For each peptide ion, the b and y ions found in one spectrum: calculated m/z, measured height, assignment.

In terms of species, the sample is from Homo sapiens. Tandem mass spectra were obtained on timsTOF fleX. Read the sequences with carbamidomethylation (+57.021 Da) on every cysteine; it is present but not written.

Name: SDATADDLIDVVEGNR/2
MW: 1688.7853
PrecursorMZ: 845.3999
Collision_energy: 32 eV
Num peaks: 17
274.103 662 b3
375.151 787 b4
446.188 999 b5
475.226 699 y4
561.215 712 b6
574.294 799 y5
673.363 287 y6
676.242 799 b7
788.390 300 y7
789.326 674 b8
901.474 350 y8
902.410 575 b9
1014.558 699 y9
1116.505 599 b11
1129.585 350 y10
1215.574 412 b12
1244.612 649 y11

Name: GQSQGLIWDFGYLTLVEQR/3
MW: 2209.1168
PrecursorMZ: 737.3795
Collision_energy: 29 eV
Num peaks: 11
273.119 999 b3
373.214 981 y6++
432.220 639 y3
531.289 900 y4
571.283 675 b6
644.373 873 y5
684.367 198 b7
745.420 450 y6
858.504 90 y7
1021.568 198 y8
1189.564 279 b11

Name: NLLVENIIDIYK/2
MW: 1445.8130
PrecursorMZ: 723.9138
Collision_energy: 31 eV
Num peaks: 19
228.134 295 b2
310.176 350 y2
341.218 557 b3
423.260 114 y3
440.287 325 b4
538.287 371 y4
569.329 282 b5
651.371 999 y5
683.372 270 b6
764.455 219 y6
796.456 207 b7
878.498 523 y7
909.540 223 b8
1007.541 755 y8
1106.609 228 y9
1137.651 177 b10
1219.693 287 y10
1300.715 143 b11
1332.777 38 y11

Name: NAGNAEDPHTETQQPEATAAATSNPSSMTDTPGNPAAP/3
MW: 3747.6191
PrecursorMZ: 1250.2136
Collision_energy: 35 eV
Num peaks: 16
355.198 504 y4
623.315 592 y7
672.258 815 b7
724.362 427 y8
906.370 824 b9
940.437 456 y10
1017.443 805 b20++
1052.962 999 b21++
1103.486 650 b22++
1204.023 708 b24++
1245.542 727 y13
1455.626 475 b29++
1513.139 87 b30++
1563.663 621 b31++
1596.705 543 y32++
1697.722 107 b34++

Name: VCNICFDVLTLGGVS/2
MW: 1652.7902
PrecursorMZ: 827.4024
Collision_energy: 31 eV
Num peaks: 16
319.161 226 y4
374.149 376 b3
432.245 322 y5
487.233 329 b4
533.293 438 y6
646.377 999 y7
647.264 581 b5
745.445 349 y8
794.332 883 b6
860.472 479 y9
1008.428 274 b8
1121.512 417 b9
1167.571 308 y11
1222.559 370 b10
1335.644 397 b11
1449.687 62 b13

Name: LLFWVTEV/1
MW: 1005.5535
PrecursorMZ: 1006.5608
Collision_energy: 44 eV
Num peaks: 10
348.177 562 y3
374.244 616 b3
447.245 89 y4
560.323 999 b4
633.324 820 y5
659.392 598 b5
760.439 187 b6
780.393 241 y6
889.482 660 b7
893.477 348 y7